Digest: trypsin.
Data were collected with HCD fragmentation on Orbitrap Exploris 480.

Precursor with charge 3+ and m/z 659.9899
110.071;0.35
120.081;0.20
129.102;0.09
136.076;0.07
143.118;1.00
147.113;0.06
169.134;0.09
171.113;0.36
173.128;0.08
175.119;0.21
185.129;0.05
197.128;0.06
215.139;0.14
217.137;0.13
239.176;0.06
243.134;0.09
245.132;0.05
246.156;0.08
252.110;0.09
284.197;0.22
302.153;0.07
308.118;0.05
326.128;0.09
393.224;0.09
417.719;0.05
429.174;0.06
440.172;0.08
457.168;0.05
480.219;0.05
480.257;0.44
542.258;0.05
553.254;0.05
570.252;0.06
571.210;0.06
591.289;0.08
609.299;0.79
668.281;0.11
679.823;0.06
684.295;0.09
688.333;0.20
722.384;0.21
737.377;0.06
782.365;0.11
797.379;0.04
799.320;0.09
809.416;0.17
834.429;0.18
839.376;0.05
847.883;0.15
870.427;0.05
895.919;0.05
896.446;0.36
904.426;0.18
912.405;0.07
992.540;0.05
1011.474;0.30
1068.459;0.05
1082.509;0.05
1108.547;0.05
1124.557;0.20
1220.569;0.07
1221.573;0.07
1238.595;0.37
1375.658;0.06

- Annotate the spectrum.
  y1 at 175.119 | y2 at 246.156 | y3 at 393.224 | y4 at 480.257 | y5 at 609.299 | y6 at 722.384 | y7 at 809.416 | y8 at 896.446 | y9 at 1011.474 | y10 at 1124.557 | y11 at 1238.595 | y12 at 1375.658 | y12^2 at 688.333 | y14^2 at 782.365 | y15^2 at 847.883 | y16^2 at 904.426 | b2 at 171.113 | b3 at 284.197 | b10 at 1082.509 | y5-18 at 591.289 | y11-17 at 1221.573 | y12-17^2 at 679.823 | y15-17^2 at 839.376 | y16-17^2 at 895.919 | a2 at 143.118 | internal-IE-28 at 215.139 | internal-LM-28 at 217.137 | internal-IE at 243.134 | internal-LM at 245.132 | internal-HN at 252.110 | internal-LMG at 302.153 | internal-GMH at 326.128 | internal-GMHN at 440.172 | internal-MGMH at 457.168 | internal-HNLD at 480.219 | imm. H at 110.071 | imm. F at 120.081

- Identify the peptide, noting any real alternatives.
  GILMGMHNLDSSIESFAR
Match confidence: 99%

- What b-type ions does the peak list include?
  b2, b3 and b10.

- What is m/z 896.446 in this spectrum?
  The peak at m/z 896.446 is assigned to y8, which represents the last 8 residues (SSIESFAR), charge 1+.

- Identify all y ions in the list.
  y1, y2, y3, y4, y5, y6, y7, y8, y9, y10, y11, y12, y14, y15 and y16.

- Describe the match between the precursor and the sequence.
  The calculated m/z is 659.9889, so the error is +1.5 ppm.